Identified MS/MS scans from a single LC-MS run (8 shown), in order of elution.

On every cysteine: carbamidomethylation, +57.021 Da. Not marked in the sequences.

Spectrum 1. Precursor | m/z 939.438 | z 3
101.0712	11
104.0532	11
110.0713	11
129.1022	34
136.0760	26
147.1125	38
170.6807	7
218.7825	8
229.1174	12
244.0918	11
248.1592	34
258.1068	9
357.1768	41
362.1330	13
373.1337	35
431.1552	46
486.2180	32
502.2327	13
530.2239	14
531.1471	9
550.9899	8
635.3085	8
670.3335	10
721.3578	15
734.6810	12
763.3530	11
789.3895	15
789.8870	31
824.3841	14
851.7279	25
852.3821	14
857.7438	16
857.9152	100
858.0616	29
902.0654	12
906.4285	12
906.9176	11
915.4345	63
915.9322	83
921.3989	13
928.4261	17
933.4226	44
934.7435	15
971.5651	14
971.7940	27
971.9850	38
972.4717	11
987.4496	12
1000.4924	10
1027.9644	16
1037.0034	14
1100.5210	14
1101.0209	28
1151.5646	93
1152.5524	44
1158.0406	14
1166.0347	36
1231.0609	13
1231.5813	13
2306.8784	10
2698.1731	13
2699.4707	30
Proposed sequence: LDQEMEQLN(+0.98)HHTTTRTQMEMLTK (prob. 0.95)
Formula: C115H190N34O42S3
Backbone bonds with an ion: 11 of 22
Precursor neutral mass: 2815.292 Da
Residues whose order the peaks leave open: L1-D2, E6-Q7, H11-T12, T13-L21
Peak labels:
101.0712	11	immonium Q
104.0532	11	immonium M
110.0713	11	immonium H
129.1022	34	y1-H2O
136.0760	26	none
147.1125	38	y1
170.6807	7	none
218.7825	8	none
229.1174	12	b2
244.0918	11	none
248.1592	34	y2
258.1068	9	none
357.1768	41	b3
362.1330	13	none
373.1337	35	internal DQE
431.1552	46	none
486.2180	32	b4
502.2327	13	internal MEQL
530.2239	14	none
531.1471	9	none
550.9899	8	none
635.3085	8	none
670.3335	10	y11 2+
721.3578	15	none
734.6810	12	none
763.3530	11	none
789.3895	15	y13 2+
789.8870	31	none
824.3841	14	none
851.7279	25	none
852.3821	14	none
857.7438	16	none
857.9152	100	y14 2+
858.0616	29	none
902.0654	12	none
906.4285	12	y15-H2O 2+
906.9176	11	y15-NH3 2+
915.4345	63	y15 2+
915.9322	83	y15 2+ isotope
921.3989	13	none
928.4261	17	none
933.4226	44	p-H2O 3+
934.7435	15	none
971.5651	14	none
971.7940	27	none
971.9850	38	y16 2+
972.4717	11	none
987.4496	12	b8
1000.4924	10	none
1027.9644	16	none
1037.0034	14	none
1100.5210	14	y18 2+
1101.0209	28	y18 2+ isotope
1151.5646	93	none
1152.5524	44	none
1158.0406	14	none
1166.0347	36	y19 2+
1231.0609	13	none
1231.5813	13	none
2306.8784	10	none
2698.1731	13	none
2699.4707	30	none

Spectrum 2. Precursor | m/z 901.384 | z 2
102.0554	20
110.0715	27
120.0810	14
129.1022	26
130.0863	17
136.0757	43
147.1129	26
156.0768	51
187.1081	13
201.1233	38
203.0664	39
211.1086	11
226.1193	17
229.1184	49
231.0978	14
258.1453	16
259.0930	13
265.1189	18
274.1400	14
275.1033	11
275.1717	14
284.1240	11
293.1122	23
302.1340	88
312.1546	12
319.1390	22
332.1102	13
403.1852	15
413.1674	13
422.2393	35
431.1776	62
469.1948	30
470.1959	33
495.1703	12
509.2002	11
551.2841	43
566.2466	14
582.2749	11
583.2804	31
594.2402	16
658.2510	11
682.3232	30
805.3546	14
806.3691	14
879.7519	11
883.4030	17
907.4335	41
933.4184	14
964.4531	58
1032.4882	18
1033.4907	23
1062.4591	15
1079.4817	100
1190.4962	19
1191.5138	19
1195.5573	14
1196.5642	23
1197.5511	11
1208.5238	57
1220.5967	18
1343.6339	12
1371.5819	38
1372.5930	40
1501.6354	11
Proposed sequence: SDVEYEN(+0.98)GPQMEFQK (prob. 0.99)
Formula: C77H112N18O30S
Backbone bonds with an ion: 12 of 14
Precursor neutral mass: 1800.753 Da
Residues whose order the peaks leave open: S1-D2, P9-Q10
Peak labels:
102.0554	20	immonium E
110.0715	27	none
120.0810	14	immonium F
129.1022	26	y1-H2O
130.0863	17	y1-NH3
136.0757	43	immonium Y
147.1129	26	y1
156.0768	51	none
187.1081	13	none
201.1233	38	internal VE-CO
203.0664	39	b2
211.1086	11	internal VE-H2O
226.1193	17	internal PQ
229.1184	49	internal VE
231.0978	14	none
258.1453	16	y2-NH3
259.0930	13	none
265.1189	18	internal EY-CO
274.1400	14	a3
275.1033	11	internal EY-H2O
275.1717	14	y2
284.1240	11	b3-H2O
293.1122	23	internal EY
302.1340	88	b3
312.1546	12	none
319.1390	22	none
332.1102	13	none
403.1852	15	a4
413.1674	13	b4-H2O
422.2393	35	y3
431.1776	62	b4
469.1948	30	none
470.1959	33	none
495.1703	12	none
509.2002	11	none
551.2841	43	y4
566.2466	14	a5
582.2749	11	none
583.2804	31	none
594.2402	16	b5
658.2510	11	none
682.3232	30	y5
805.3546	14	none
806.3691	14	none
879.7519	11	none
883.4030	17	none
907.4335	41	y7
933.4184	14	none
964.4531	58	y8
1032.4882	18	none
1033.4907	23	none
1062.4591	15	y9-NH3
1079.4817	100	y9
1190.4962	19	none
1191.5138	19	none
1195.5573	14	none
1196.5642	23	none
1197.5511	11	none
1208.5238	57	y10
1220.5967	18	none
1343.6339	12	none
1371.5819	38	y11
1372.5930	40	y11 isotope
1501.6354	11	none

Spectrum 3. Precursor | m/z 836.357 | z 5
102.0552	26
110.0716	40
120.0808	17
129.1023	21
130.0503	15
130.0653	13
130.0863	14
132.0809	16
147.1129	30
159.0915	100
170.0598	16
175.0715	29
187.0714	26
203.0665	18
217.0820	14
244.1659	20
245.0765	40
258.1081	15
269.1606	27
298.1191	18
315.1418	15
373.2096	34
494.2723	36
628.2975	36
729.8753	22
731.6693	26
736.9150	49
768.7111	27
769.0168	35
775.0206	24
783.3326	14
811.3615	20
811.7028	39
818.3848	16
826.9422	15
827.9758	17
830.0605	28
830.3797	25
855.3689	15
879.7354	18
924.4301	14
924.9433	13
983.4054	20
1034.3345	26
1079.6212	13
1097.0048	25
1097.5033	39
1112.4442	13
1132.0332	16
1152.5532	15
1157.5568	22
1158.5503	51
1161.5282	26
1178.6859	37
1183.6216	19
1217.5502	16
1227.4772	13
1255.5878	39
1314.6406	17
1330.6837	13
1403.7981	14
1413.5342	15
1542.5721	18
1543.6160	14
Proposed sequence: DSSDLHQAEEDADEWQESEENVEHIPFSHNHYPEK (prob. 0.90)
Formula: C178H249N49O69
Backbone bonds with an ion: 14 of 34
Precursor neutral mass: 4176.749 Da
Residues whose order the peaks leave open: D1-S2, S3-Q7, A8-E9, A12-D13, W15-Q16, S18-I25, F27-S28, H29-Y32, P33-E34
Peak labels:
102.0552	26	immonium E
110.0716	40	immonium H
120.0808	17	immonium F
129.1023	21	y1-H2O
130.0503	15	none
130.0653	13	none
130.0863	14	y1-NH3
132.0809	16	none
147.1129	30	y1
159.0915	100	immonium W
170.0598	16	none
175.0715	29	a2
187.0714	26	none
203.0665	18	b2
217.0820	14	none
244.1659	20	none
245.0765	40	none
258.1081	15	none
269.1606	27	none
298.1191	18	none
315.1418	15	none
373.2096	34	y3
494.2723	36	none
628.2975	36	y10 2+
729.8753	22	none
731.6693	26	y18 3+
736.9150	49	none
768.7111	27	none
769.0168	35	none
775.0206	24	none
783.3326	14	b7
811.3615	20	none
811.7028	39	none
818.3848	16	none
826.9422	15	none
827.9758	17	none
830.0605	28	none
830.3797	25	none
855.3689	15	none
879.7354	18	none
924.4301	14	y7
924.9433	13	none
983.4054	20	b9
1034.3345	26	none
1079.6212	13	none
1097.0048	25	y18 2+
1097.5033	39	y18 2+ isotope
1112.4442	13	b10
1132.0332	16	none
1152.5532	15	none
1157.5568	22	none
1158.5503	51	y9
1161.5282	26	y19 2+
1178.6859	37	none
1183.6216	19	none
1217.5502	16	none
1227.4772	13	b11
1255.5878	39	y10
1314.6406	17	none
1330.6837	13	none
1403.7981	14	none
1413.5342	15	b13
1542.5721	18	b14
1543.6160	14	none

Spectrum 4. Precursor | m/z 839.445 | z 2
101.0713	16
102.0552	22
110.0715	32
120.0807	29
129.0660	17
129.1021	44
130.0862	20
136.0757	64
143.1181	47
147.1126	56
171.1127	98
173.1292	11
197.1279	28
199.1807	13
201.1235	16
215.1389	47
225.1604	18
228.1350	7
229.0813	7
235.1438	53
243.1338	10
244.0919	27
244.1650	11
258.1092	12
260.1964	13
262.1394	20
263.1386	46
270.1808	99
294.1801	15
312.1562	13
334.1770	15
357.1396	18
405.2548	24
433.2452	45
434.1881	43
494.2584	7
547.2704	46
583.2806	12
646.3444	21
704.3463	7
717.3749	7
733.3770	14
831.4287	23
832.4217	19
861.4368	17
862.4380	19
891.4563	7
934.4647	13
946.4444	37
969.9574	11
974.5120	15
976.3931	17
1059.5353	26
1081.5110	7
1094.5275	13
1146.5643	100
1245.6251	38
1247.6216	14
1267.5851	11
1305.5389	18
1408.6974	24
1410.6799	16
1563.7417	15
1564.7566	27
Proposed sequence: AVVYVSLDNAVLGDDK (prob. 0.90)
Formula: C74H120N18O26
Backbone bonds with an ion: 13 of 15
Precursor neutral mass: 1676.875 Da
Residues whose order the peaks leave open: A1-V2, G13-D14
Peak labels:
101.0713	16	none
102.0552	22	none
110.0715	32	none
120.0807	29	none
129.0660	17	none
129.1021	44	y1-H2O
130.0862	20	y1-NH3
136.0757	64	immonium Y
143.1181	47	a2
147.1126	56	y1
171.1127	98	b2
173.1292	11	internal SL-CO
197.1279	28	none
199.1807	13	none
201.1235	16	internal SL
215.1389	47	none
225.1604	18	none
228.1350	7	none
229.0813	7	none
235.1438	53	internal VY-CO
243.1338	10	none
244.0919	27	none
244.1650	11	none
258.1092	12	none
260.1964	13	none
262.1394	20	y2
263.1386	46	internal VY
270.1808	99	b3
294.1801	15	none
312.1562	13	none
334.1770	15	none
357.1396	18	none
405.2548	24	none
433.2452	45	b4
434.1881	43	y4
494.2584	7	none
547.2704	46	y5
583.2806	12	none
646.3444	21	y6
704.3463	7	none
717.3749	7	y7
733.3770	14	none
831.4287	23	y8
832.4217	19	none
861.4368	17	none
862.4380	19	none
891.4563	7	none
934.4647	13	none
946.4444	37	y9
969.9574	11	none
974.5120	15	none
976.3931	17	none
1059.5353	26	y10
1081.5110	7	none
1094.5275	13	none
1146.5643	100	y11
1245.6251	38	y12
1247.6216	14	none
1267.5851	11	none
1305.5389	18	none
1408.6974	24	y13
1410.6799	16	none
1563.7417	15	none
1564.7566	27	none

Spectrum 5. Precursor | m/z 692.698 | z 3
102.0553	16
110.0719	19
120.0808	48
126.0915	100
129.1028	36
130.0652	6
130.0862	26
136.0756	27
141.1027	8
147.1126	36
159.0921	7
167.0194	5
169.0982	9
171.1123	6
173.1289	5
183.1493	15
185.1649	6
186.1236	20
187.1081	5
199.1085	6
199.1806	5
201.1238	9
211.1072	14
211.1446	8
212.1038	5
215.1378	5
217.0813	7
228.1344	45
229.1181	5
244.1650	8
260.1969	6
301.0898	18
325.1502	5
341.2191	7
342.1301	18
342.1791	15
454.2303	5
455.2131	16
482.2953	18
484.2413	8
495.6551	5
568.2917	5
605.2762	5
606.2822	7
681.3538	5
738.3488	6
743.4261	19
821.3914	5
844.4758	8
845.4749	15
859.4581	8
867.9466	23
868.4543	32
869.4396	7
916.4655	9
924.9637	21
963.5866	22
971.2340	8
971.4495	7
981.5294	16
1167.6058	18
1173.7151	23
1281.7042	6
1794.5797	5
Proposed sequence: (+42.01)-GKNPEDLIWHTPEGISIK (prob. 0.90)
Formula: C94H146N24O29
Backbone bonds with an ion: 8 of 17
Precursor neutral mass: 2075.072 Da
Residues whose order the peaks leave open: G1-K2, P4-I8, P12-S16
Peak labels:
102.0553	16	immonium E
110.0719	19	immonium H
120.0808	48	none
126.0915	100	none
129.1028	36	y1-H2O
130.0652	6	none
130.0862	26	y1-NH3
136.0756	27	none
141.1027	8	none
147.1126	36	y1
159.0921	7	immonium W
167.0194	5	none
169.0982	9	none
171.1123	6	none
173.1289	5	none
183.1493	15	none
185.1649	6	none
186.1236	20	none
187.1081	5	none
199.1085	6	none
199.1806	5	none
201.1238	9	none
211.1072	14	b2-NH3
211.1446	8	none
212.1038	5	none
215.1378	5	none
217.0813	7	none
228.1344	45	b2
229.1181	5	none
244.1650	8	none
260.1969	6	y2
301.0898	18	none
325.1502	5	b3-NH3
341.2191	7	none
342.1301	18	internal PED
342.1791	15	b3
454.2303	5	none
455.2131	16	internal PEDL
482.2953	18	none
484.2413	8	internal PEGIS
495.6551	5	none
568.2917	5	internal PEDLI
605.2762	5	none
606.2822	7	none
681.3538	5	none
738.3488	6	none
743.4261	19	y7
821.3914	5	none
844.4758	8	y8
845.4749	15	none
859.4581	8	y15-NH3 2+
867.9466	23	y15 2+
868.4543	32	y15 2+ isotope
869.4396	7	none
916.4655	9	y16-NH3 2+
924.9637	21	y16 2+
963.5866	22	none
971.2340	8	none
971.4495	7	none
981.5294	16	y9
1167.6058	18	y10
1173.7151	23	none
1281.7042	6	none
1794.5797	5	none

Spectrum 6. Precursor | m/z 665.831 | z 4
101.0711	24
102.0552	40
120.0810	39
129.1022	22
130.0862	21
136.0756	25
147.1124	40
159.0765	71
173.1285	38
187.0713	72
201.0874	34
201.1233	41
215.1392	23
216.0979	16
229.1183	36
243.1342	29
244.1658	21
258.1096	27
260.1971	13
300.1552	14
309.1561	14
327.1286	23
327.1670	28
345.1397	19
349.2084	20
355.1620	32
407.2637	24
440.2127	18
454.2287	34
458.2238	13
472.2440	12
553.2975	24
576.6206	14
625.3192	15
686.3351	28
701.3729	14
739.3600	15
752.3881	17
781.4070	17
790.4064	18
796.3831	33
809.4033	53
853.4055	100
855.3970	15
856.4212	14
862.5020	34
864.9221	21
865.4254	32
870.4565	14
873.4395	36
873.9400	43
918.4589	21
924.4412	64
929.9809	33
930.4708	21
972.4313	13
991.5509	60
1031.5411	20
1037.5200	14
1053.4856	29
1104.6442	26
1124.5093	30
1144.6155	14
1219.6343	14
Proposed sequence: DAASLESQLQDTQELLQEETRQK (prob. 0.99)
Formula: C109H182N32O45
Backbone bonds with an ion: 14 of 22
Precursor neutral mass: 2659.295 Da
Residues whose order the peaks leave open: D1-A2, S7-Q8, D11-T12, Q13-E14, E18-Q22
Peak labels:
101.0711	24	immonium Q
102.0552	40	immonium E
120.0810	39	none
129.1022	22	y1-H2O
130.0862	21	y1-NH3
136.0756	25	none
147.1124	40	y1
159.0765	71	a2
173.1285	38	none
187.0713	72	b2
201.0874	34	none
201.1233	41	none
215.1392	23	none
216.0979	16	none
229.1183	36	none
243.1342	29	none
244.1658	21	none
258.1096	27	b3
260.1971	13	none
300.1552	14	none
309.1561	14	none
327.1286	23	b4-H2O
327.1670	28	none
345.1397	19	b4
349.2084	20	none
355.1620	32	none
407.2637	24	none
440.2127	18	b5-H2O
454.2287	34	none
458.2238	13	b5
472.2440	12	none
553.2975	24	none
576.6206	14	none
625.3192	15	none
686.3351	28	none
701.3729	14	y11 2+
739.3600	15	none
752.3881	17	none
781.4070	17	none
790.4064	18	y6
796.3831	33	none
809.4033	53	y13 2+
853.4055	100	none
855.3970	15	none
856.4212	14	none
862.5020	34	none
864.9221	21	y14-NH3 2+
865.4254	32	y14-NH3 2+ isotope
870.4565	14	none
873.4395	36	y14 2+
873.9400	43	y14 2+ isotope
918.4589	21	y7
924.4412	64	none
929.9809	33	y15 2+
930.4708	21	none
972.4313	13	none
991.5509	60	none
1031.5411	20	y8
1037.5200	14	y17 2+
1053.4856	29	none
1104.6442	26	none
1124.5093	30	none
1144.6155	14	y9
1219.6343	14	none

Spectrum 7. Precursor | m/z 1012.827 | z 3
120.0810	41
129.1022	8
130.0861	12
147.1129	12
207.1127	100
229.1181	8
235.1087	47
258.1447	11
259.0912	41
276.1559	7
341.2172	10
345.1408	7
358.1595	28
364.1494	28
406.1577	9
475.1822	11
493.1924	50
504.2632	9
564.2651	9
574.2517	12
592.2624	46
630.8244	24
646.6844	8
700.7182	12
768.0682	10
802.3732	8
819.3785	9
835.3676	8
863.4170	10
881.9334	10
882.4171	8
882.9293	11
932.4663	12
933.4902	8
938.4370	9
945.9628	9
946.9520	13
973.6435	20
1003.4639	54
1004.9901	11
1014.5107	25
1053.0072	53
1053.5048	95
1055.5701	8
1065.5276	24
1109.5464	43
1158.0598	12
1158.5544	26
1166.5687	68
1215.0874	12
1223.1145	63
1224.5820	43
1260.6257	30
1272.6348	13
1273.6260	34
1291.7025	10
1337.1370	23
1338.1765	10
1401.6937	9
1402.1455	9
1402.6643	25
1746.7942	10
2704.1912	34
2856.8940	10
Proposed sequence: SFEEVINLVDQTSENAPTTVSRDVEEK (prob. 0.99)
Formula: C128H206N34O51
Backbone bonds with an ion: 14 of 26
Precursor neutral mass: 3035.459 Da
Residues whose order the peaks leave open: S1-F2, T12-A16, P17-D23, V24-E25
Peak labels:
120.0810	41	immonium F
129.1022	8	y1-H2O
130.0861	12	y1-NH3
147.1129	12	y1
207.1127	100	a2
229.1181	8	internal EV
235.1087	47	b2
258.1447	11	y2-H2O
259.0912	41	internal EE
276.1559	7	y2
341.2172	10	internal INL
345.1408	7	internal DQT
358.1595	28	internal EEV
364.1494	28	b3
406.1577	9	none
475.1822	11	b4-H2O
493.1924	50	b4
504.2632	9	y4
564.2651	9	a5
574.2517	12	b5-H2O
592.2624	46	b5
630.8244	24	y11 2+
646.6844	8	none
700.7182	12	none
768.0682	10	none
802.3732	8	b7-NH3
819.3785	9	b7
835.3676	8	none
863.4170	10	none
881.9334	10	y16 2+
882.4171	8	none
882.9293	11	none
932.4663	12	b8
933.4902	8	none
938.4370	9	none
945.9628	9	y17 2+
946.9520	13	none
973.6435	20	none
1003.4639	54	y18 2+
1004.9901	11	none
1014.5107	25	b9-NH3
1053.0072	53	y19 2+
1053.5048	95	y19 2+ isotope
1055.5701	8	none
1065.5276	24	none
1109.5464	43	y20 2+
1158.0598	12	y21-NH3 2+
1158.5544	26	y21-NH3 2+ isotope
1166.5687	68	y21 2+
1215.0874	12	none
1223.1145	63	y22 2+
1224.5820	43	none
1260.6257	30	y11
1272.6348	13	y23 2+
1273.6260	34	none
1291.7025	10	none
1337.1370	23	none
1338.1765	10	none
1401.6937	9	y25 2+
1402.1455	9	none
1402.6643	25	none
1746.7942	10	none
2704.1912	34	none
2856.8940	10	none

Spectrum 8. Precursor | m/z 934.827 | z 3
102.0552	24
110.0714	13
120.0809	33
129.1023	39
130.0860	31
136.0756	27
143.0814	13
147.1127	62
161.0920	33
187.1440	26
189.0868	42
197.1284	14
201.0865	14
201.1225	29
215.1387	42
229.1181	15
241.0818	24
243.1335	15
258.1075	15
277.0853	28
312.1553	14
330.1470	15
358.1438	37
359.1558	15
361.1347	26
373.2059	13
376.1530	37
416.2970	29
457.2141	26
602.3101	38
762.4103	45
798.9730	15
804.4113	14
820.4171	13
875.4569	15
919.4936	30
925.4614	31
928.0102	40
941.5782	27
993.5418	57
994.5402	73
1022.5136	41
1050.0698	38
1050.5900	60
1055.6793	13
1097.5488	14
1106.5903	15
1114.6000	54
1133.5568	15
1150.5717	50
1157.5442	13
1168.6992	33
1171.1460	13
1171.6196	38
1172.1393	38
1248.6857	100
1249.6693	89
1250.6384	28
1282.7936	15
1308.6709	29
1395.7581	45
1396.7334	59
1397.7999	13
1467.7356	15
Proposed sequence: TSGDTLELMEESLDINLLNNAIRLK (prob. 0.99)
Formula: C119H204N32O43S
Backbone bonds with an ion: 12 of 24
Precursor neutral mass: 2801.459 Da
Residues whose order the peaks leave open: T1-S2, G3-D4, S12-I15, N16-L17, L18-I22, R23-L24
Peak labels:
102.0552	24	immonium E
110.0714	13	none
120.0809	33	none
129.1023	39	y1-H2O
130.0860	31	y1-NH3
136.0756	27	none
143.0814	13	none
147.1127	62	y1
161.0920	33	a2
187.1440	26	none
189.0868	42	b2
197.1284	14	none
201.0865	14	none
201.1225	29	none
215.1387	42	none
229.1181	15	none
241.0818	24	none
243.1335	15	none
258.1075	15	none
277.0853	28	none
312.1553	14	none
330.1470	15	none
358.1438	37	none
359.1558	15	none
361.1347	26	b4
373.2059	13	none
376.1530	37	none
416.2970	29	y3
457.2141	26	none
602.3101	38	none
762.4103	45	none
798.9730	15	y14 2+
804.4113	14	none
820.4171	13	none
875.4569	15	none
919.4936	30	y16-NH3 2+
925.4614	31	none
928.0102	40	y16 2+
941.5782	27	y8
993.5418	57	y17 2+
994.5402	73	none
1022.5136	41	none
1050.0698	38	y18 2+
1050.5900	60	none
1055.6793	13	none
1097.5488	14	none
1106.5903	15	none
1114.6000	54	y19 2+
1133.5568	15	none
1150.5717	50	none
1157.5442	13	none
1168.6992	33	y10
1171.1460	13	y20 2+
1171.6196	38	none
1172.1393	38	none
1248.6857	100	none
1249.6693	89	none
1250.6384	28	none
1282.7936	15	none
1308.6709	29	none
1395.7581	45	none
1396.7334	59	none
1397.7999	13	none
1467.7356	15	none

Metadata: Sample source (organism): Homo sapiens. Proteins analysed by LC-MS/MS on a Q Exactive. Sample details: method: Q Exactive, LC-MS/MS. Proteolysis was carried out with trypsin. Method used for fragmentation: HCD.